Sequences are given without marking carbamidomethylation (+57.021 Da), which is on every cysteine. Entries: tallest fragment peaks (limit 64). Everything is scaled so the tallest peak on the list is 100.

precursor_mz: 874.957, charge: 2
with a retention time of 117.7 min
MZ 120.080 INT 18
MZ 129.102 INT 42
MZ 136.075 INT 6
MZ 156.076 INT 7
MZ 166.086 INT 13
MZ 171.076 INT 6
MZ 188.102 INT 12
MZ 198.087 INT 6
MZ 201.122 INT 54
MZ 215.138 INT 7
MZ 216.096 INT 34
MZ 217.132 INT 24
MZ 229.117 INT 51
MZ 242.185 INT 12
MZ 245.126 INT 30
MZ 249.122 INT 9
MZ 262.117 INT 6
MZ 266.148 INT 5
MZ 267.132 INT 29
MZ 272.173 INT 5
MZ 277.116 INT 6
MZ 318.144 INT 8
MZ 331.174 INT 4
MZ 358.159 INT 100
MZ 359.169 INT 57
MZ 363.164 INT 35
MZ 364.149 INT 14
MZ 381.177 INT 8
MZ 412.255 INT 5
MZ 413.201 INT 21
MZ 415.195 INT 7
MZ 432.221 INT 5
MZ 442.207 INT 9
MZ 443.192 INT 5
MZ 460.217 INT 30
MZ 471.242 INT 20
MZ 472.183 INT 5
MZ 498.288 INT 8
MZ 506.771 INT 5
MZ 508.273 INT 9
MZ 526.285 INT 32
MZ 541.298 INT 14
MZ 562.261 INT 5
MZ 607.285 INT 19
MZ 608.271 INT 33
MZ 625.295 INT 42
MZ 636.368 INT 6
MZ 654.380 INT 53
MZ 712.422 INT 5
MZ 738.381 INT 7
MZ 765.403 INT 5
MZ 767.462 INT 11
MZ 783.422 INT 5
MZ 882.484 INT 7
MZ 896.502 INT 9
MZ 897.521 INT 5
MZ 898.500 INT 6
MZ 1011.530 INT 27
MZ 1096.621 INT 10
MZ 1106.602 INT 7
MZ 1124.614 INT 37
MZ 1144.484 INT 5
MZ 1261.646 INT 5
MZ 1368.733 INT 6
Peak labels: 120.080 = imm. F, 166.086 = y1, 188.102 = NT-28 internal, 198.087 = NT-18 internal, 201.122 = a2, 216.096 = NT internal, 217.132 = PF-28 internal, 229.117 = b2, 242.185 = IK internal, 245.126 = PF internal, 249.122 = y2-18, 262.117 = FN internal, 267.132 = y2, 358.159 = b3, 359.169 = PFN internal, 363.164 = y3-18, 364.149 = y3-17, 381.177 = y3, 412.255 = KPSV internal, 413.201 = PSVE internal, 460.217 = PFNT internal, 471.242 = b4, 526.285 = PSVEL internal, 607.285 = y5-18, 608.271 = y5-17, 625.295 = y5, 738.381 = y6, 765.403 = b7-18, 783.422 = b7, 882.484 = b8, 1011.530 = b9, 1096.621 = a10, 1106.602 = b10-18, 1124.614 = b10, 1261.646 = y11-17, 1368.733 = b12
Peptide call: DIEIKPSVELPFNTF (0.99)
Modified residues: none | Monoisotopic mass: 1747.9033 Da | Bonds covered: 10 of 14 | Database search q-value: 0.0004 | Protein's organism: Mus musculus | Order not fixed by the main ion series: D1-I2, K5-S7, P11-F12

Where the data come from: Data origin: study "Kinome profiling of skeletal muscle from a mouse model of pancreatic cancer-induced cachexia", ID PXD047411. The biological source of the sample is Mus musculus. The sample: strain: C57BL/6J; material: quadriceps muscle; extract: multiplexed kinase inhibitor bead enrichment. The protease here was trypsin. The peptide ions were fragmented by HCD; the mass spectrometer was Q Exactive HF.